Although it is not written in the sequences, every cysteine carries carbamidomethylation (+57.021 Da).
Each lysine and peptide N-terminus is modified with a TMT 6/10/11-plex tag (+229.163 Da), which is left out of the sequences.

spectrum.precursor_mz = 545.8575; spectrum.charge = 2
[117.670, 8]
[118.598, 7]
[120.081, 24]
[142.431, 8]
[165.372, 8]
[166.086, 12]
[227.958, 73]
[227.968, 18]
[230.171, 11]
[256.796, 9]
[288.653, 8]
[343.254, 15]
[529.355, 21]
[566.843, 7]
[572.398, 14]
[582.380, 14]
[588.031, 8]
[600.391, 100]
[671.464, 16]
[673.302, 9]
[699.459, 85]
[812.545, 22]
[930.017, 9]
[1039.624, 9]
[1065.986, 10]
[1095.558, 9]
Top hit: IVSAVLLF (confidence 0.99)
PTMs: only the fixed ones
Precursor mass error: +0.3 ppm
Bonds covered: 6 of 7
Observed mass: 1089.700 Da
Marked peaks:
* 166.086 = y(1)
* 343.254 = b(1)
* 529.355 = b(3)
* 600.391 = b(4)
* 699.459 = b(5)
* 812.545 = b(6)
* 582.380 = b(4)-H2O
* 572.398 = a(4)
* 671.464 = a(5)
* 120.081 = imm F
* 230.171 = whole tag

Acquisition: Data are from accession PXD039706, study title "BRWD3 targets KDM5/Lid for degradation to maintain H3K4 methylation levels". Derived from Drosophila melanogaster. Sample conditions: material: embryos; time: 18-24 h after egg laying; extract: anti-HA immunoprecipitation; mixed conditions: BRWD3-HA IP and Oregon-R control IP, 3 replicates each. The digesting enzyme was trypsin. Acquisition: HCD on Orbitrap Fusion.